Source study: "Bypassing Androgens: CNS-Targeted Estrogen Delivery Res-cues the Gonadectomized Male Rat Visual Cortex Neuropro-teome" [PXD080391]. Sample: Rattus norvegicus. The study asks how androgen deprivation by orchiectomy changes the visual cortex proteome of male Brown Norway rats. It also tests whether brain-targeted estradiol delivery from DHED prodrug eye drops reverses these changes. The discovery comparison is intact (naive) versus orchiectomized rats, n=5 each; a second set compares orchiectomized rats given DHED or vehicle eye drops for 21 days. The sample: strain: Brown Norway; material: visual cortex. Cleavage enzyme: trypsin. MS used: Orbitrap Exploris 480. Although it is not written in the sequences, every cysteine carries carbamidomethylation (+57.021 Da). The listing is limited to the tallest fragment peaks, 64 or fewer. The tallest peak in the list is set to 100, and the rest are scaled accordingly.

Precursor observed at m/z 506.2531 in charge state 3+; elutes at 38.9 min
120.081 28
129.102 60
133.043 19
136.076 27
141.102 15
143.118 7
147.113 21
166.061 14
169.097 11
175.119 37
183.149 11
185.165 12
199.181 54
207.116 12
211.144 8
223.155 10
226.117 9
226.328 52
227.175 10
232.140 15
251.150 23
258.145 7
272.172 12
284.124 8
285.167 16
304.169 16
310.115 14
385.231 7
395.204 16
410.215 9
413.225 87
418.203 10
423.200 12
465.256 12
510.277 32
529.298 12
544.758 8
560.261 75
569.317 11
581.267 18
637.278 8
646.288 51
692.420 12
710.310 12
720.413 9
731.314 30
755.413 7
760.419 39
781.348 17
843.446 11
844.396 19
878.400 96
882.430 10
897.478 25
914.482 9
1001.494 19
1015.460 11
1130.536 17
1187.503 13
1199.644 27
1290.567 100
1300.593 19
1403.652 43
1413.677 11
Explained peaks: 175.119 (y1), 560.261 (y4), 1001.494 (y8), 1130.536 (y9), 1290.567 (y10), 1403.652 (y11), 227.175 (b2), 637.278 (y10-NH3++), 199.181 (a2), 133.043 (C(cam) immonium)
Likeliest peptide: LLCEGLRDPQCR
P(correct): 0.90
Next best: none close
PTMs: only the fixed ones
Molecular formula: C61H105N21O20S2
Monoisotopic mass: 1515.7286 Da
Error: +5.8 ppm
Cleavages seen: 6 of 11
From protein: Ribonuclease inhibitor (Rnh1, P29315)
Residues: 127-138
Probably co-isolated: QRQPPLLGDHPAEYGEGR (4+), giving 232.140 (y2), 285.167 (b2), 413.225 (b3), 418.203 (y4), 510.277 (b4), 581.267 (y5), 710.310 (y6), 720.413 (b6), 781.348 (y7), 878.400 (y8), 1015.460 (y9), 1187.503 (y11), 1300.593 (y12), 1413.677 (y13)